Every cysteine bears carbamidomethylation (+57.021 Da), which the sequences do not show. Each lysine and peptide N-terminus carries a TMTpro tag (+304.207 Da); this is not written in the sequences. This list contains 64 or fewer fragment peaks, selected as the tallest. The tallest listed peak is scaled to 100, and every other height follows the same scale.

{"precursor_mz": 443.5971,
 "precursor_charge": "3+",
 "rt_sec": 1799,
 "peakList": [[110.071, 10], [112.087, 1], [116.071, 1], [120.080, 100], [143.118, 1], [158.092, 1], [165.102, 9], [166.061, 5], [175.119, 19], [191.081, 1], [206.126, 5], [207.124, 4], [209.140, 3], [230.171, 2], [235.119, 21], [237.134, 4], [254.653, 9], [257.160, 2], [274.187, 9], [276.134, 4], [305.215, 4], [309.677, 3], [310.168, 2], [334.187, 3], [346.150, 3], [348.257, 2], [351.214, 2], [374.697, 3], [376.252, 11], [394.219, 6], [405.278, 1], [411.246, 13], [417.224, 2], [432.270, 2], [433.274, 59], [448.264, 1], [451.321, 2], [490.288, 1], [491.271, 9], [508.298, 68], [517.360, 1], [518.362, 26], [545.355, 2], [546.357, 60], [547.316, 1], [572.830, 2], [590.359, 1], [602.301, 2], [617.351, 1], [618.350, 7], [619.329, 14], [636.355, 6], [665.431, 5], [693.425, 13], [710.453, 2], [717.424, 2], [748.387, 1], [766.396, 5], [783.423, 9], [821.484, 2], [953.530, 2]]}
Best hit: AGIFQPHVR
Certainty: very strong, 99%
Competing matches: none
Modifications: only the fixed ones
Chemical formula: C55[13C]7H98N16[15N]2O14
Calculated monoisotopic mass: 1327.7685 Da
Error: +0.7 ppm
Matched intensity: 90%
Protein match: Nuclear pore complex protein Nup155 (NUP155, O75694)
Residues: 154-162
Taxon: Homo sapiens
Observed mass: 1327.769 Da
Annotated peaks: imm(H) at 110.07 | imm(R-NH3) at 112.09 | imm(F) at 120.08 | y1-NH3+ at 158.09 | y1+ at 175.12 | y3++ at 206.13 | int. PH-CO at 207.12 | int. HV-CO at 209.14 | int. PH at 235.12 | int. HV at 237.13 | y4++ at 254.65 | y2-NH3+ at 257.16 | y2+ at 274.19 | int. FQ at 276.13 | tag ion at 305.22 | y5-NH3++ at 310.17 | int. PHV at 334.19 | a1+ at 348.26 | b1+ at 376.25 | y3-NH3+ at 394.22 | a2+ at 405.28 | y3+ at 411.25 | b2+ at 433.27 | y4-H2O+ at 490.29 | y4-NH3+ at 491.27 | y4+ at 508.30 | a3+ at 518.36 | b3+ at 546.36 | y5-NH3+ at 619.33 | y5+ at 636.36 | a4+ at 665.43 | b4+ at 693.43 | y6-NH3+ at 766.40 | y6+ at 783.42 | b5+ at 821.48 | y8+ at 953.53

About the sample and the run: Species: Homo sapiens. The sample: material: cells. The proteins underwent trypsin digestion. For these spectra the fragmentation method was HCD.